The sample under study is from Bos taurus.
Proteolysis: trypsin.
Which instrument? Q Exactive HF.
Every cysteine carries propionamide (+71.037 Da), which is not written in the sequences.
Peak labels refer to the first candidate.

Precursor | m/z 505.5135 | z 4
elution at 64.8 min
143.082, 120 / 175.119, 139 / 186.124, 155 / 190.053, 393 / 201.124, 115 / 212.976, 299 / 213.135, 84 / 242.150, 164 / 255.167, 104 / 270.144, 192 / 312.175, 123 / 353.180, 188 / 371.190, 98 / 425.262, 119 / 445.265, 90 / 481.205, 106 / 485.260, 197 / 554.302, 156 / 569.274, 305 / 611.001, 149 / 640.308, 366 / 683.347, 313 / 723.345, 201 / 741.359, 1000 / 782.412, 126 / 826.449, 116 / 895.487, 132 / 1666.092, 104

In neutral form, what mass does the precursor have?
With 1.00728 as the proton mass, (m/z − 1.00728) × 4 = 2018.025 Da.

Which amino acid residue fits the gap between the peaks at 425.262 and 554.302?
The match is glutamate (E): gap 129.040, residue mass 129.043.

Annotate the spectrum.
175.119 y1
190.053 b1
213.135 y3²⁺
312.175 y2
425.262 y3
481.205 internal VDHE
554.302 y4
683.347 y5
782.412 y6
895.487 y7

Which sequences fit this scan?
[+42.0106]-M[+15.9949]NVDHEVKLLVEEIHR [confident]